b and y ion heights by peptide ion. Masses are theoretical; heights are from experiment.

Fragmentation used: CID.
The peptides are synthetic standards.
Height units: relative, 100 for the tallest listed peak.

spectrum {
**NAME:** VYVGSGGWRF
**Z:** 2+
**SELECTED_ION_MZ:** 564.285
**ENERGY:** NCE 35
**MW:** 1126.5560
166.086 1 <y1>
263.139 70 <b2>
322.187 9 <y2>
362.207 23 <b3>
419.229 7 <b4>
433.219 40 <y8++>
481.746 31 <b9++>
506.261 9 <b5>
508.267 6 <y3>
514.751 9 <y9++>
620.304 2 <b7>
622.310 28 <y5>
709.342 21 <y6>
766.363 94 <y7>
806.383 4 <b8>
865.432 100 <y8>
962.484 7 <b9>
1028.495 3 <y9>
}

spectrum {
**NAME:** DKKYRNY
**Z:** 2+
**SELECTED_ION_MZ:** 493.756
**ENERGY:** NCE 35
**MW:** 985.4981
244.129 6 <b2>
296.124 2 <y2>
346.198 5 <b5++>
372.224 9 <b3>
403.219 18 <b6++>
436.243 100 <y6++>
452.225 8 <y3>
535.287 1 <b4>
615.289 29 <y4>
691.389 1 <b5>
743.383 33 <y5>
}

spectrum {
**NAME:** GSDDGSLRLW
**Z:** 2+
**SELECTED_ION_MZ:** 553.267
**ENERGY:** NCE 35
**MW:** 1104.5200
205.097 51 <y1>
260.088 18 <b3>
318.181 52 <y2>
366.214 1 <y6++>
375.115 38 <b4>
394.680 4 <b8++>
432.136 9 <b5>
451.222 13 <b9++>
474.282 79 <y3>
481.241 13 <y8++>
519.168 17 <b6>
524.757 10 <y9++>
587.366 61 <y4>
632.252 15 <b7>
674.398 33 <y5>
731.420 66 <y6>
788.353 72 <b8>
846.447 29 <y7>
901.437 100 <b9>
961.474 10 <y8>
}

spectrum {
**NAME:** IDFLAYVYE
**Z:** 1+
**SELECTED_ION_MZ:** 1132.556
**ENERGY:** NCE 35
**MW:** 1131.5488
376.187 2 <b3>
560.308 4 <b5>
573.255 4 <y4>
644.293 2 <y5>
723.371 27 <b6>
757.377 4 <y6>
822.440 100 <b7>
904.445 2 <y7>
985.503 55 <b8>
}

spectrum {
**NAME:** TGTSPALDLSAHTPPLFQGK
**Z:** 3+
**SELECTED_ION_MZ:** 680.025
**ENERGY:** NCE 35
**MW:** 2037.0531
260.124 2 <b3>
347.156 3 <b4>
393.729 3 <y7++>
444.209 1 <b5>
512.782 2 <y9++>
576.288 1 <b12++>
592.345 3 <y5>
626.812 3 <b13++>
628.330 1 <b7>
648.359 11 <y12++>
689.398 1 <y6>
705.872 5 <y13++>
743.357 1 <b8>
762.414 4 <y14++>
786.451 10 <y7>
797.933 6 <y15++>
846.459 100 <y16++>
856.441 2 <b9>
887.499 3 <y8>
889.975 35 <y17++>
940.499 16 <y18++>
946.481 1 <b19++>
969.010 1 <y19++>
}

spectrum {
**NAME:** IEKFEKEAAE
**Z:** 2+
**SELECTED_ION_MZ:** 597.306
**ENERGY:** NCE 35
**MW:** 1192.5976
219.098 9 <y2>
243.134 10 <b2>
371.229 7 <b3>
412.195 2 <y7++>
419.177 3 <y4>
476.243 100 <y8++>
488.261 3 <b8++>
518.297 14 <b4>
523.779 53 <b9++>
540.764 21 <y9++>
547.272 19 <y5>
647.340 14 <b5>
676.315 24 <y6>
775.435 7 <b6>
823.383 52 <y7>
904.477 5 <b7>
951.478 21 <y8>
975.515 14 <b8>
1046.552 10 <b9>
1080.521 2 <y9>
}

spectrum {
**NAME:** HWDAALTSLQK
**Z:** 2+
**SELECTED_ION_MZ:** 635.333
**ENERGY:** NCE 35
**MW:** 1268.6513
275.171 3 <y2>
324.146 42 <b2>
347.669 3 <b6++>
388.255 3 <y3>
439.172 8 <b3>
475.287 7 <y4>
510.210 5 <b4>
566.803 4 <y10++>
576.335 11 <y5>
581.247 9 <b5>
689.419 11 <y6>
694.331 12 <b6>
760.456 12 <y7>
795.378 7 <b7>
831.493 26 <y8>
882.410 4 <b8>
946.520 100 <y9>
995.495 6 <b9>
1123.553 13 <b10>
1132.600 44 <y10>
}

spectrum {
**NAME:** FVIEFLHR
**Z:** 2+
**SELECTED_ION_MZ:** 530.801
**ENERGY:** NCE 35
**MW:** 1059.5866
175.119 7 <y1>
247.144 37 <b2>
286.669 4 <y4++>
312.178 22 <y2>
351.190 2 <y5++>
360.228 8 <b3>
407.732 92 <y6++>
425.262 20 <y3>
443.745 2 <b7++>
457.266 17 <y7++>
489.271 10 <b4>
572.330 43 <y4>
636.339 6 <b5>
701.373 58 <y5>
749.423 4 <b6>
814.457 100 <y6>
886.482 9 <b7>
913.525 1 <y7>
}

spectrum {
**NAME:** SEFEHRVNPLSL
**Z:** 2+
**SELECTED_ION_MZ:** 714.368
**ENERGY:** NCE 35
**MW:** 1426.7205
217.082 2 <b2>
219.134 1 <y2>
364.150 2 <b3>
393.680 1 <b6++>
429.271 21 <y4>
468.275 2 <y8++>
493.193 2 <b4>
500.236 24 <b8++>
543.314 7 <y5>
548.762 32 <b9++>
605.304 100 <b10++>
630.252 7 <b5>
642.382 1 <y6>
648.820 70 <b11++>
670.852 4 <y11++>
786.353 9 <b6>
798.483 12 <y7>
885.421 15 <b7>
935.542 15 <y8>
999.464 57 <b8>
1064.585 4 <y9>
1209.601 2 <b10>
1211.653 3 <y10>
}

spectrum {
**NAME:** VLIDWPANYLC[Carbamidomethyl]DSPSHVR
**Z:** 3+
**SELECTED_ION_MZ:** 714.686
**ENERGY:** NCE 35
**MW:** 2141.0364
213.160 3 <b2>
326.244 2 <b3>
441.271 4 <b4>
595.331 1 <y5>
627.350 7 <b5>
674.309 2 <y11++>
682.363 5 <y6>
758.354 60 <y13++>
851.394 34 <y14++>
909.483 64 <b8>
957.421 3 <y8>
965.449 100 <y16++>
1021.991 3 <y17++>
}

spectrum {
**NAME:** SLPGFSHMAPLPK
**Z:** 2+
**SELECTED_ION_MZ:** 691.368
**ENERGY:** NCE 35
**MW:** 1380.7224
244.166 2 <y2>
454.302 3 <y4>
525.340 2 <y5>
591.310 100 <y11++>
656.380 1 <y6>
793.439 2 <y7>
857.397 1 <b8>
880.471 3 <y8>
928.435 3 <b9>
1084.561 1 <y10>
1138.571 3 <b11>
1181.614 5 <y11>
}

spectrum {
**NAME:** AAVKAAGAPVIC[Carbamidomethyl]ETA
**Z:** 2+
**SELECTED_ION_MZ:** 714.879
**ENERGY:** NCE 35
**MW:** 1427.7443
242.150 7 <b3>
285.174 5 <b7++>
370.245 3 <b4>
441.282 8 <b5>
475.295 2 <b11++>
480.176 25 <y4>
512.319 31 <b6>
555.310 9 <b12++>
569.341 18 <b7>
593.260 13 <y5>
594.308 8 <y12++>
619.832 15 <b13++>
640.378 97 <b8>
643.842 24 <y13++>
670.356 66 <b14++>
679.361 15 <y14++>
692.328 14 <y6>
737.430 1 <b9>
789.381 100 <y7>
836.499 26 <b10>
860.418 16 <y8>
917.440 22 <y9>
949.583 51 <b11>
988.477 7 <y10>
1059.514 6 <y11>
1109.614 10 <b12>
1187.609 3 <y12>
1238.656 6 <b13>
}

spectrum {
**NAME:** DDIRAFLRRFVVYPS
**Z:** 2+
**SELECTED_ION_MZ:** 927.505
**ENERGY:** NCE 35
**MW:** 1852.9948
711.371 2 <y6>
812.478 57 <y13++>
826.457 4 <b13++>
831.436 2 <b7>
867.472 4 <y7>
869.991 100 <y14++>
874.983 3 <b14++>
1354.763 1 <y11>
}